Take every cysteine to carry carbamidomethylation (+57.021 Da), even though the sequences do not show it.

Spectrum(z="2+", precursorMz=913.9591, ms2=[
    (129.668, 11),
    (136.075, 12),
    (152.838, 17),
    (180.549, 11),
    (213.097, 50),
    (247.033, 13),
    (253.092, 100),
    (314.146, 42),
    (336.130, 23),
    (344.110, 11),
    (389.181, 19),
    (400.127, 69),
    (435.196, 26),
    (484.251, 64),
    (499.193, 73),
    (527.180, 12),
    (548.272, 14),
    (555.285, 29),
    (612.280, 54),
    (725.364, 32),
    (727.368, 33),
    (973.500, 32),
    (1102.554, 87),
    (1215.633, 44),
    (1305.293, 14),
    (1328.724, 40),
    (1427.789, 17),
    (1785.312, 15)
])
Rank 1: DHM[Oxidation]VLLEFVTAAGITHG, 99%
Theoretical neutral mass: 1825.9033 Da
Matched intensity: 85%
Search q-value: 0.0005
From protein: Green fluorescent protein (GFP, P42212)
Species: Aequorea victoria
Cleavage: one end was not made by the enzyme
Peak assignments: 213.097 y2 | 253.092 b2 | 314.146 y3 | 336.130 b3-CH4SO | 400.127 b3 | 435.196 b4-CH4SO | 484.251 y5 | 499.193 b4 | 555.285 y6 | 612.280 b5 | 725.364 b6 | 727.368 y8 | 973.500 y10 | 1102.554 y11 | 1215.633 y12 | 1328.724 y13 | 1427.789 y14

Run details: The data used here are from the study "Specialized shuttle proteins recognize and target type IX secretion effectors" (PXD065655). The sample material stems from Flavobacterium johnsoniae. Experimental condition: strain: CJ1827 (streptomycin-resistant derivative of ATCC 17061); material: cell lysate; medium: Casitone Yeast Extract (CYE); extract: anti-GFP co-immunoprecipitation after DSSO cross-linking. Protease used: trypsin. The peptides were measured on Q Exactive Plus. Fragments with a clear isotope pattern were recalculated as singly charged ions.